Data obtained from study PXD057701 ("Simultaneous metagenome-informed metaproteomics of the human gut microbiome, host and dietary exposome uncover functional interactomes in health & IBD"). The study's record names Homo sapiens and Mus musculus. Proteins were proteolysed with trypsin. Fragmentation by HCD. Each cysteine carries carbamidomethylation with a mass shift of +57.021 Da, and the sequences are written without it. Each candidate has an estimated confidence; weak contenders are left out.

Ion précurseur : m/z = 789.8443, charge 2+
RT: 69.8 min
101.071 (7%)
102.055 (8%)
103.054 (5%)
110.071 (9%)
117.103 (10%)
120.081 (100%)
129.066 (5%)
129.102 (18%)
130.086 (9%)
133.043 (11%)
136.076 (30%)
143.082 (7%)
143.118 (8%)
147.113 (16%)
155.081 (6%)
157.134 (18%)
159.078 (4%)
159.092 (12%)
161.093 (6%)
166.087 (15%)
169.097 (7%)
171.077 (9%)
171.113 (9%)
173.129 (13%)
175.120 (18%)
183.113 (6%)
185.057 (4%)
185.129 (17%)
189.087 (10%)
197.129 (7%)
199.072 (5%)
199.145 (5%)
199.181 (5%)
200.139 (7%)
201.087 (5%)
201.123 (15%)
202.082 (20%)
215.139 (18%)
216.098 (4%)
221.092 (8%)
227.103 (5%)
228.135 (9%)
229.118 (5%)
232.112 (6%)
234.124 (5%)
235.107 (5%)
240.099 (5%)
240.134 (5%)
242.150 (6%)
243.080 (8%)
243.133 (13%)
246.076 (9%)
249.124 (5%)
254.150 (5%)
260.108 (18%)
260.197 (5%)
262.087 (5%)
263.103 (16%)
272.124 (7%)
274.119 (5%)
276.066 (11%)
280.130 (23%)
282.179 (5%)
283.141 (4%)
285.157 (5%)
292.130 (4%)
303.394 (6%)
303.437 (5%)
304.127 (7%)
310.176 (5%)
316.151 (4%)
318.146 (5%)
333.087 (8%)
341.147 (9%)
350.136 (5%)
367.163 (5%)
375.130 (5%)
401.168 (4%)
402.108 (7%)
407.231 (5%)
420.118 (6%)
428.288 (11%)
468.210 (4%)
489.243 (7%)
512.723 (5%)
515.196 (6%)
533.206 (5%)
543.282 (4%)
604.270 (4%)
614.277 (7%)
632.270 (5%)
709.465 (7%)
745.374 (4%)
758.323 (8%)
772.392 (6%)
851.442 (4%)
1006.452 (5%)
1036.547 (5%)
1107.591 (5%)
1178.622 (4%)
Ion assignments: imm. F 120.08; imm. C(cam) 133.04; y1 166.09; a2 232.11; b2 260.11; y2-NH3 263.10; int(GSF-H2O) 274.12; y2 280.13; int(GSF) 292.13; int(CDG) 333.09; y3-NH3 350.14; y3 367.16; b3 375.13; int(CDGS) 420.12; y4 468.21; b6 632.27; b8-H2O 758.32
Assignment: VCDGSLGSFTSTSNF
Posterior probability: 0.95
PTMs: only the fixed ones; Calculated monoisotopic mass: 1577.6668 Da; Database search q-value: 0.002; Protein's organism: Mus musculus; Residues whose order the peaks leave open: V1-C2, G4-L6, G7-S11